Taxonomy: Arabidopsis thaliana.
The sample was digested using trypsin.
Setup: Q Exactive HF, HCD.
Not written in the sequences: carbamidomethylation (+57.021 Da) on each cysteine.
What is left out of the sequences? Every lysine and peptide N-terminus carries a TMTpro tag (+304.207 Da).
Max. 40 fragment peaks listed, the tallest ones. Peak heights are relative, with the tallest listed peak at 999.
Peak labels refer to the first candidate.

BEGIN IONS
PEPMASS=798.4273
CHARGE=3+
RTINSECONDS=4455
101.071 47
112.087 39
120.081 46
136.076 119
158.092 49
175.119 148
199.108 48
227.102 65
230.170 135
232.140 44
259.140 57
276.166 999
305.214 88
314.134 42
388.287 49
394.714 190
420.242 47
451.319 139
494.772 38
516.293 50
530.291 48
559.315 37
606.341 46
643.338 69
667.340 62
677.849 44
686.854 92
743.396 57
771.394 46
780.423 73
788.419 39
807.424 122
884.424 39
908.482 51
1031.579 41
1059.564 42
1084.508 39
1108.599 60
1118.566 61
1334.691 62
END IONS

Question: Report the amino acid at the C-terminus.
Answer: Arginine (R).

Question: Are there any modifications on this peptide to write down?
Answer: None.

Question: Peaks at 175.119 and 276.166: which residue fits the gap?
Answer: Delta = 101.047; match: threonine (T) (residue mass 101.048).

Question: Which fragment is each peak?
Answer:
y1: 175.119
y2: 276.166
y5: 667.340
y6: 780.423
y7: 908.482
y9: 1108.599
y11: 1334.691
b1: 420.242
b4: 788.419
b4 2+: 394.714
b6 2+: 494.772
b7: 1059.564
b7 2+: 530.291
b9 2+: 643.338
b10 2+: 686.854
b11 2+: 743.396
b12 2+: 807.424
y1-NH3: 158.092
y2-NH3: 259.140
b2-NH3: 559.315
b4-NH3: 771.394
b10-H2O 2+: 677.849
a7: 1031.579
int PE-CO: 199.108
int PE: 227.102
int PES: 314.134
imm Q: 101.071
imm R-NH3: 112.087
imm Y: 136.076
intact tag: 305.214

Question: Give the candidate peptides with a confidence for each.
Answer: DRPDLSAPESLQLYLDTR
Match confidence: 0.99

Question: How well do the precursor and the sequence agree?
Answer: m/z calculated: 798.4259. Resulting error: +1.7 ppm.

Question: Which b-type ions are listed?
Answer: b1, b4, b6, b7, b9, b10, b11 and b12.

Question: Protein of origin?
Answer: Eukaryotic translation initiation factor 3 subunit A (TIF3A1, Q9LD55), residues 217 to 234 (not unique: other genes encoding it, 3).